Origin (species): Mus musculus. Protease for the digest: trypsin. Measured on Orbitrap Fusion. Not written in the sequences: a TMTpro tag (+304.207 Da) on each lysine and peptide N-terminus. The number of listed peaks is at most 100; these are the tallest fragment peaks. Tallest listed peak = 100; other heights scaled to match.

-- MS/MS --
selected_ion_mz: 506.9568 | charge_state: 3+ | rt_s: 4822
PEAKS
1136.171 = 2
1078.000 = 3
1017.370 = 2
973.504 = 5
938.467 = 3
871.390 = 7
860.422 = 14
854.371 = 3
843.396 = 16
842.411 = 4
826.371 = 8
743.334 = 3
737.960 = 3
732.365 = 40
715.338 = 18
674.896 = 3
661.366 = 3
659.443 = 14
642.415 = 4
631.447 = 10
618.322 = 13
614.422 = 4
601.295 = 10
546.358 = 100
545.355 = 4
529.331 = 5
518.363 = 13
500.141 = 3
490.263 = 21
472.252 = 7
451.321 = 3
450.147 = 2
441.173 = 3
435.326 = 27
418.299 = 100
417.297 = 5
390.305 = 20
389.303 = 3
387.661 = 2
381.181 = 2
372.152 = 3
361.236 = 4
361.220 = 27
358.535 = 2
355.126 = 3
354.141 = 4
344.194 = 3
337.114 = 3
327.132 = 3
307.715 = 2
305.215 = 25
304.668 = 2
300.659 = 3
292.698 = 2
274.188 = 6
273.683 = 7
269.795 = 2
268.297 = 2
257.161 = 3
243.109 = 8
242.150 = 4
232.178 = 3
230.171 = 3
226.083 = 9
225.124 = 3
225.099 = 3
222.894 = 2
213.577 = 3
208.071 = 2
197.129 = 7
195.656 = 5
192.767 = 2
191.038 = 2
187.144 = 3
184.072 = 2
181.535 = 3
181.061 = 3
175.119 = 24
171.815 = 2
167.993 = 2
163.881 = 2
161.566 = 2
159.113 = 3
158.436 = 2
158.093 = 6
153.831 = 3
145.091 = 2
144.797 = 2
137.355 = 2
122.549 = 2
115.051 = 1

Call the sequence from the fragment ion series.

With a charge of 3+, the precursor at m/z 506.9568 amounts to 1517.849 Da as a neutral molecule.

y series, C-terminal end first, starting from the mass of water plus a proton (19.018):
y1 175.119: +156.101 = R
y2 274.188: +99.069 = V
y3 361.220: +87.032 = S
y4 490.263: +129.043 = E
y5 618.322: +128.059 = Q
y6 732.365: +114.043 = N
y7 860.422: +128.057 = Q
y8 973.504: +113.082 = L/I
MH+ minus the last y ion: 545.35 = maybe L/I + Q, after taking off the terminal +304.21; order not shown

b series, N-terminal end first, starting from the mass of a proton (1.007):
b1 418.299: +417.292 = L/I with the terminal +304.21
b2 546.358: +128.059 = Q
b3 659.443: +113.085 = L/I

The peptide that matches is LQLQNQESVR, with a calculated mass of 1517.849 Da. Note that the steps do not separate L from I.

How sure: 99%
Assignments: y1-NH3 158.093; y1 175.119; int. QL 242.150; int. QN 243.109; y2-NH3 257.161; y2 274.188; y5-H2O++ 300.659; intact tag 305.215; y3-NH3 344.194; int. NQE-H2O 354.141; y3 361.220; int. NQE 372.152; a1 390.305; b1 418.299; y4-H2O 472.252; y4 490.263; a2 518.363; b2-NH3 529.331; b2 546.358; y5-NH3 601.295; y5 618.322; a3 631.447; b3-NH3 642.415; b3 659.443; y6-NH3 715.338; y6 732.365; y7-H2O 842.411; y7-NH3 843.396; y7 860.422; y8 973.504